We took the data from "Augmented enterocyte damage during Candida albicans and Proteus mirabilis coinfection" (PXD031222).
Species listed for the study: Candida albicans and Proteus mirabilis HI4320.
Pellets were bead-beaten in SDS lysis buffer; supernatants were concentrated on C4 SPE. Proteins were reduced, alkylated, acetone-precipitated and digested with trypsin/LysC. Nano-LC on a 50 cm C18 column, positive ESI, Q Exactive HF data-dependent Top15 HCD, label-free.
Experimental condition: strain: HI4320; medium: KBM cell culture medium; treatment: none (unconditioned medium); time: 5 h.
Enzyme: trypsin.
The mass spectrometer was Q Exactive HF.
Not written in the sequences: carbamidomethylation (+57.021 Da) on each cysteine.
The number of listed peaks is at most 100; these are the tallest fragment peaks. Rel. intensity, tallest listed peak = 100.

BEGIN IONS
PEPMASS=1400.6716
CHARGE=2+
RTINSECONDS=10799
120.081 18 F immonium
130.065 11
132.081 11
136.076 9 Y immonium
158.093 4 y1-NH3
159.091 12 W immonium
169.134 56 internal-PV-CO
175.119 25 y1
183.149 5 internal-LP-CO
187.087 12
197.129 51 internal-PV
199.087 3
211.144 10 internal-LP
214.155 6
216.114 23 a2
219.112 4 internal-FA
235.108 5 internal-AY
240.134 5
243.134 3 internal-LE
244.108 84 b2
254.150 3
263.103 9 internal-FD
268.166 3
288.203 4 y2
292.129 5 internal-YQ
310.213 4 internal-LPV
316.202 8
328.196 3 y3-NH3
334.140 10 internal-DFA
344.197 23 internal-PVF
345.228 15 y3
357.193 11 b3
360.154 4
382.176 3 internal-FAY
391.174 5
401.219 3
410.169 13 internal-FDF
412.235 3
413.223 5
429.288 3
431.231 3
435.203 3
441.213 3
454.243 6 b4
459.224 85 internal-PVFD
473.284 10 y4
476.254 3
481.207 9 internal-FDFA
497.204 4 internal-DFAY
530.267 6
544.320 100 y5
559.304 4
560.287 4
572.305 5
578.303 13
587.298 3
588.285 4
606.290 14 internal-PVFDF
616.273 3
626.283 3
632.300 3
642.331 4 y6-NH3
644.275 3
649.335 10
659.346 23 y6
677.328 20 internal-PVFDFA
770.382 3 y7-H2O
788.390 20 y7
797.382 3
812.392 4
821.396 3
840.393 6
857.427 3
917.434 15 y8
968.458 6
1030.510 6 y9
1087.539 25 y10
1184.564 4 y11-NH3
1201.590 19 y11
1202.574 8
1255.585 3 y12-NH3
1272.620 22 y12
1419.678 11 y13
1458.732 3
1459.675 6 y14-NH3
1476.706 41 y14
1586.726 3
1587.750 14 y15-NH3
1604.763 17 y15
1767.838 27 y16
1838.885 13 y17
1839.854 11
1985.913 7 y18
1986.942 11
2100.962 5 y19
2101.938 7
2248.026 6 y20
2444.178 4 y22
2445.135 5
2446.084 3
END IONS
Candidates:
  GWLPVFDFAYQGFANGLEEDAQGLR	99%
Mods: none
Elemental formula: C130H182N32O38
Calculated monoisotopic mass: 2799.3293 Da
Precursor mass error: -0.2 ppm
Intensity explained: 80%
Cleavages seen: 23 of 24
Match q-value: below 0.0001
Observed mass: 2799.329 Da
Residues the ladder does not order: G1-W2